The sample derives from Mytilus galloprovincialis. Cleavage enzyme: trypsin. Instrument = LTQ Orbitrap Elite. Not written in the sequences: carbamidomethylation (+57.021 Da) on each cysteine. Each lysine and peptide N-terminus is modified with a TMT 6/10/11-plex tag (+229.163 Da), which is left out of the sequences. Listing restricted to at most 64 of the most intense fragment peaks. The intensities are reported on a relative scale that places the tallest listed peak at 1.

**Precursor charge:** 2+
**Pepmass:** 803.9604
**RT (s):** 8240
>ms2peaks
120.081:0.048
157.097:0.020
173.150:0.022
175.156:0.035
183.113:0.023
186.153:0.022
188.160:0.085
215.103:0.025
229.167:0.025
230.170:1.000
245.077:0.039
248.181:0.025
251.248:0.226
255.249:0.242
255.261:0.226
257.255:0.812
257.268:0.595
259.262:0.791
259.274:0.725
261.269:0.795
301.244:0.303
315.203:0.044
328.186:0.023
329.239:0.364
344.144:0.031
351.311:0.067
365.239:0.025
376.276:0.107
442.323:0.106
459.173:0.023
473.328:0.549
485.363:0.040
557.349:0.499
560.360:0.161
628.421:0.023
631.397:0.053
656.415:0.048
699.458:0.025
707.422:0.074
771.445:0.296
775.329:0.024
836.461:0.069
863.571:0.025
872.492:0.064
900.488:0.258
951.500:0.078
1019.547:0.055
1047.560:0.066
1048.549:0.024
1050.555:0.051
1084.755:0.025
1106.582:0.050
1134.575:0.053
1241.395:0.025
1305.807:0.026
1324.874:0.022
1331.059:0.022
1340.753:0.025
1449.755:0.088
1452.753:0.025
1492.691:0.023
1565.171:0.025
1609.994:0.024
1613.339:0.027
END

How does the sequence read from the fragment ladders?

The precursor sits at m/z 803.9604 with charge 2+, so the neutral mass is 1605.906 Da.

y ions read from the C-terminal end; the starting point is water plus a proton (19.018):
y1 376.276: +357.258 = K(+229.16)
y2 473.328: +97.052 = P
y3 560.360: +87.032 = S
y4 707.422: +147.062 = F
y6 951.500: +244.078 = a gap that fits D + E, or M(+15.99) + P (order open)
Delta (MH+ - last y): 655.41 = a gap of unknown composition

b series from the N-terminal end, starting value H+ (1.007):
b1 329.239: +328.232 = V with the terminal +229.16
b2 442.323: +113.084 = L/I
b3 557.349: +115.026 = D
b4 656.415: +99.066 = V
b5 771.445: +115.030 = D
b6 900.488: +129.043 = E
b7 1047.560: +147.072 = F
Step from the final b ion to the whole peptide (MH+ - H2O): 541.34 = a gap of unknown composition

Peptide match VLDVDEFSPK; calc. mass 1605.902 Da. These steps cannot tell L from I.

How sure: almost certain, 99%
Matched peaks: 120.081 is imm(F), 230.170 is tag ion, 301.244 is a1, 328.186 is internal LDV, 329.239 is b1, 344.144 is internal VDE, 376.276 is y1, 442.323 is b2, 459.173 is internal DVDE, 473.328 is y2, 557.349 is b3, 560.360 is y3, 628.421 is a4, 656.415 is b4, 707.422 is y4, 771.445 is b5, 872.492 is a6, 900.488 is b6, 951.500 is y6, 1047.560 is b7